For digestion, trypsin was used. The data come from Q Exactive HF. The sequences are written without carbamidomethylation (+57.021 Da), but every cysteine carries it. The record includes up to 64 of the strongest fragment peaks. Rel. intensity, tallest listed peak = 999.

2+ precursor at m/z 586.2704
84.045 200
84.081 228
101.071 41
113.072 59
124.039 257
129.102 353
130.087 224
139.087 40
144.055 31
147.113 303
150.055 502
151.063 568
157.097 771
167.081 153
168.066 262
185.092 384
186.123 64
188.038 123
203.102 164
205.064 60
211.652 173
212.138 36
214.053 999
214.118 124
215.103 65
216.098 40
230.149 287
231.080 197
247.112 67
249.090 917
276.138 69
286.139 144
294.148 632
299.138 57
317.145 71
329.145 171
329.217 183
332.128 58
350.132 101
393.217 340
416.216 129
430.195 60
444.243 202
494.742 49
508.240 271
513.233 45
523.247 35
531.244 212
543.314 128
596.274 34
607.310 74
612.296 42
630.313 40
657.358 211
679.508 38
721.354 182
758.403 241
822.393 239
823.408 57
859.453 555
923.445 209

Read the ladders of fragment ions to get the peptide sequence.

The precursor m/z of 586.2704 at charge 2+ translates to a neutral mass of 1170.526 Da.

y series read C-terminus first; origin at water plus a proton (19.018):
y1 147.113: +128.095 = K
y2 294.148: +147.035 = M(+15.99)
y3 393.217: +99.069 = V
y4 508.240: +115.023 = D
y5 607.310: +99.070 = V
y6 721.354: +114.044 = N
y7 822.393: +101.039 = T
y8 923.445: +101.052 = T
Remaining mass between the last y ion and MH+: 248.09 = maybe M(+15.99) + T; order not shown

b ions read from the N-terminal end; the starting point is a proton (1.007):
b2 249.090: +248.083 = maybe M(+15.99) + T; order not shown
b3 350.132: +101.042 = T

Sequence with mass gaps: [248.083]TTNVDVM[+15.9949]K.

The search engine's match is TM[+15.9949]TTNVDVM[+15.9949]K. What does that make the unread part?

- TM[+15.9949]: calculated 248.083, observed 248.083
Peptide mass: 1170.526 Da (calculated).

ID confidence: confident, 99%
Fragment assignments:
84.08,immonium K-NH3
129.10,y1-H2O
130.09,y1-NH3
147.11,y1
185.09,b2-CH4SO
230.15,y2-CH4SO
231.08,b2-H2O
249.09,b2
276.14,y2-H2O
286.14,b3-CH4SO
294.15,y2
317.15,internal TTN
329.15,internal NVD
329.22,y3-CH4SO
332.13,b3-H2O
350.13,b3
393.22,y3
416.22,internal TTNV
430.20,internal TNVD
444.24,y4-CH4SO
508.24,y4
543.31,y5-CH4SO
607.31,y5
657.36,y6-CH4SO
721.35,y6
758.40,y7-CH4SO
822.39,y7
859.45,y8-CH4SO
923.45,y8